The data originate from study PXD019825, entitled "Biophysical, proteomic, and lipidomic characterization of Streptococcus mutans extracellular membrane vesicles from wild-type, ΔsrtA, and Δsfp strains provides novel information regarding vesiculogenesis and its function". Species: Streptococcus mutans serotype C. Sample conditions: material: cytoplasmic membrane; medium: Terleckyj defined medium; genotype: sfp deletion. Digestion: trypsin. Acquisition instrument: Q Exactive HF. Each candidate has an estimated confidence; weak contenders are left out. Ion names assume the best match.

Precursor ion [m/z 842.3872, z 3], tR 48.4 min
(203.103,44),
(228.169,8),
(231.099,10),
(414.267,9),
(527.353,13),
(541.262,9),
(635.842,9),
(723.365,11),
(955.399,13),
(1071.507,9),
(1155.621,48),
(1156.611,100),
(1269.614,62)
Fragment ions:
mz,ion
723.365,y6
1071.507,y9 +NSF
1269.614,y11 +PT
231.099,b2 +TE
203.103,a2
541.262,int(PATAAE)
Sequence: TEPATAAENNDAAPTNSFFEKDGK, probability 60% / another sequence or form, probability 40%
Observed mass: 2524.140 Da